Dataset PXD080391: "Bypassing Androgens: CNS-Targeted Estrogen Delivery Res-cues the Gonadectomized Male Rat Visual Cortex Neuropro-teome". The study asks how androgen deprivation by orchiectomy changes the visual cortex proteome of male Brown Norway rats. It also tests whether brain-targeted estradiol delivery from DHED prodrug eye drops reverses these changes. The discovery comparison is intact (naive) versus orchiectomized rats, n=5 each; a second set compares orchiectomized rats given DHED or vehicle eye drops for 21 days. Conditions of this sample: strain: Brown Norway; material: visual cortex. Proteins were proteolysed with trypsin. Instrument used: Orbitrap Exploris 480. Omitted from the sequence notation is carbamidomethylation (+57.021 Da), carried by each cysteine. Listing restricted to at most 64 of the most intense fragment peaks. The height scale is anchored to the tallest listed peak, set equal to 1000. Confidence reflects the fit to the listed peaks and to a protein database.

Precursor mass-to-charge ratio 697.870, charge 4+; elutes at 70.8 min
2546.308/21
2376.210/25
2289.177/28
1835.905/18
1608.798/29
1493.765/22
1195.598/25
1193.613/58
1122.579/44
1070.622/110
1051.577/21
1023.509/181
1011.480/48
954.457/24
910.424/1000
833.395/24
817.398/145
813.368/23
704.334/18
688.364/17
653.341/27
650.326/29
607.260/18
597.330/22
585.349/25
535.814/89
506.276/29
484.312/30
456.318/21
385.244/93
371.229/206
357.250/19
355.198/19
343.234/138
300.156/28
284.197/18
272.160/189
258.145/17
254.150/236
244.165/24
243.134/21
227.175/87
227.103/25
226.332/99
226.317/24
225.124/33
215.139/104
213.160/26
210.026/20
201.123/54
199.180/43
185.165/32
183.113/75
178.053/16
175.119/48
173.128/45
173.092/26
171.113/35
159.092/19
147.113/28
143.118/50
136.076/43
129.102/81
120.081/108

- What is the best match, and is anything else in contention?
  1) ELGLSPEKVNIDGGAIALGHPLGASGCR, probability 0.90

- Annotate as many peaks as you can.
  272.160 a(3) | 817.398 y(8) | 215.139 a(2) | 175.119 y(1) | 1011.480 y(10) | 225.124 b(2)-H2O | 1608.798 y(17) | 2289.177 y(23) | 300.156 b(3) | 2376.210 y(24) | 1195.598 y(12) | 954.457 y(9) | 597.330 b(6) | 1493.765 y(16) | 2546.308 y(26) | 243.134 b(2) | 355.198 internal PEK | 1835.905 y(19) | 284.197 internal LGL | 607.260 y(6) | 688.364 y(21)+++ | 258.145 internal GLS
Probable second peptide in the scan: VTAVIPCFPYAR, 2+, precursor 697.37. Ions: 201.123 b(2) | 371.229 b(4) | 484.312 b(5) | 653.341 y(5) | 813.368 y(6) | 910.424 y(7) | 1023.509 y(8) | 1122.579 y(9) | 1193.613 y(10)